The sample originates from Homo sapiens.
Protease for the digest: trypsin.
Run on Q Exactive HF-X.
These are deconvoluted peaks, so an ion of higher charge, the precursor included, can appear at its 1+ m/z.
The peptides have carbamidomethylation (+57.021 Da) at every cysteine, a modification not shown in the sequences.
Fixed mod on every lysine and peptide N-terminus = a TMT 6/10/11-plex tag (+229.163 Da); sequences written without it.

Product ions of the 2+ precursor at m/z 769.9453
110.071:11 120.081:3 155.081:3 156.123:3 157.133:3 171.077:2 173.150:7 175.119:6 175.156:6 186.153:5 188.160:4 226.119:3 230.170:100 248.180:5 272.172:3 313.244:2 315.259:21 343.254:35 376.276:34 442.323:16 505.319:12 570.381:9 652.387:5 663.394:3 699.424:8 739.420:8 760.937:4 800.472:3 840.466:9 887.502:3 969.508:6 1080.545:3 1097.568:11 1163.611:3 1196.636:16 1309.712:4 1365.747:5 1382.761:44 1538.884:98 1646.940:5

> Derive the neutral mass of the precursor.
1537.876 Da, i.e. (m/z − 1.00728) × 2.

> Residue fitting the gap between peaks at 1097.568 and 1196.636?
The match is valine (V): gap 99.068, residue mass 99.068.

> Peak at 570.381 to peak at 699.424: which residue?
The spacing of 129.043 matches glutamate (E), whose residue mass is 129.043.

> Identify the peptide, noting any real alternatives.
IVQETSFEK
Confidence in the match: secure

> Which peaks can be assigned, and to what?
376.276 -> y1, 505.319 -> y2, 652.387 -> y3, 739.420 -> y4, 840.466 -> y5, 969.508 -> y6, 1097.568 -> y7, 1196.636 -> y8, 343.254 -> b1, 442.323 -> b2, 570.381 -> b3, 699.424 -> b4, 800.472 -> b5, 887.502 -> b6, 1163.611 -> b8, 1080.545 -> y7-17, 315.259 -> a1, 760.937 -> precursor-18^2, 1538.884 -> precursor, 120.081 -> imm F, 230.170 -> cleaved tag

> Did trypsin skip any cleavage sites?
There are none.

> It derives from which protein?
Sulfotransferase 1C2 (SULT1C2, O00338), residues 224 to 232.

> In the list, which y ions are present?
y1, y2, y3, y4, y5, y6, y7 and y8.

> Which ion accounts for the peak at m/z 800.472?
The signal at m/z 800.472 is annotated b5: the first 5 residues (IVQET), charge 1+.